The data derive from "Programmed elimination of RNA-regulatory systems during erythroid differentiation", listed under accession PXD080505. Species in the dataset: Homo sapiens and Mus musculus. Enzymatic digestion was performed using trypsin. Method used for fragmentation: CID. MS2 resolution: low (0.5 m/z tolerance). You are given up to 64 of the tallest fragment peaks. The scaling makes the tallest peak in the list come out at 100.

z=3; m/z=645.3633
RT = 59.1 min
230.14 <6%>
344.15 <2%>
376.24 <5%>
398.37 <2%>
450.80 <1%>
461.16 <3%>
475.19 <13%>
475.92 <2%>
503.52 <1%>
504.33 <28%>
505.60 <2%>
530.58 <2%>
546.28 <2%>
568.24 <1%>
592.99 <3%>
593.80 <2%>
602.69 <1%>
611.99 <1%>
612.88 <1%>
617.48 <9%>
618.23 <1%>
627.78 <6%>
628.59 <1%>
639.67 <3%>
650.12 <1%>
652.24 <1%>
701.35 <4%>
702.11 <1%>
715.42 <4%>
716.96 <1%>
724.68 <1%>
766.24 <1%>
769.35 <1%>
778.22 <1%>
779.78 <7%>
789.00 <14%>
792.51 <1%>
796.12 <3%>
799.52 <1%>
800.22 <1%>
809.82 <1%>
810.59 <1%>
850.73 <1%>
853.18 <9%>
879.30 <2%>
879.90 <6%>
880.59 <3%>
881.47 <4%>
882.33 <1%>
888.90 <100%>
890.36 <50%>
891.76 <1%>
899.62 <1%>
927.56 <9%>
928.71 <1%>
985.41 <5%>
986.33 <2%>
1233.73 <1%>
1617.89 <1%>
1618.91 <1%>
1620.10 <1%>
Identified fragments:
376.24,y1
985.41,y5
617.48,y7^2
796.12,y8^2
344.15,b1
701.35,b2
475.19,b4^2
715.42,b7^2
779.78,b8^2
639.67,precursor-H2O^3
986.33,y5 M+1
Best match: [TMT6plex]-NK[TMT6plex]PEWFFEK[TMT6plex] with a sodium ion in place of a proton (+21.982 Da); the site is not settled
Certainty: low, 40%
Other candidates: -